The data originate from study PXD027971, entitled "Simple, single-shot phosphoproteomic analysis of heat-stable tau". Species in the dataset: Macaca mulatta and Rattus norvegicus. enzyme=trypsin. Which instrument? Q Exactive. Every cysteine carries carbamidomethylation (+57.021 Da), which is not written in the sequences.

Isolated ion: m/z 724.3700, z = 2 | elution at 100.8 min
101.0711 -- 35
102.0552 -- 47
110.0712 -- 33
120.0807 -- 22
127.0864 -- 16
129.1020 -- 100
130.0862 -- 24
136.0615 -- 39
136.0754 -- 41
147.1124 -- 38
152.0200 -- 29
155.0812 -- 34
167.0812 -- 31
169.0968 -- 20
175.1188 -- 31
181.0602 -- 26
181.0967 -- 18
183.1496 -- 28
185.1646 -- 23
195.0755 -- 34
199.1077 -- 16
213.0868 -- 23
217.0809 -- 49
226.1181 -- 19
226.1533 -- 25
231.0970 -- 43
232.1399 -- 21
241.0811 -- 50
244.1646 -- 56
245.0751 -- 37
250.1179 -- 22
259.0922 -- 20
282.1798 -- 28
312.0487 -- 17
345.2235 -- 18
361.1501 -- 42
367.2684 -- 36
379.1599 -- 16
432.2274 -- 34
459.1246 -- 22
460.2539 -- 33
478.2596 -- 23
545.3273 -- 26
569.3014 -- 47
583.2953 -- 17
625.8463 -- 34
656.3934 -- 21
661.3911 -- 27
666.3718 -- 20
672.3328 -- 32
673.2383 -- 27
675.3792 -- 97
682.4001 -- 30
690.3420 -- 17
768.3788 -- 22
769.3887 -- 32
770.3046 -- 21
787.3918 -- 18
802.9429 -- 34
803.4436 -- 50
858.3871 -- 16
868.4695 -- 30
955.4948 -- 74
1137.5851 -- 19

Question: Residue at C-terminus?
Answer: R, arginine.

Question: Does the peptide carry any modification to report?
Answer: Yes - phosphorylation on S3.

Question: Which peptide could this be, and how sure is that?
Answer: VIS(ph)LSGEHSIIGR (99%)

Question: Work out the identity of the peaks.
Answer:
102.0552: imm(E)
110.0712: imm(H)
175.1188: y1
185.1646: a2
232.1399: y2
282.1798: b3-98
345.2235: y3
569.3014: y11-98^2
625.8463: y12-98^2
675.3792: precursor-98^2
682.4001: y6
868.4695: y8
955.4948: y9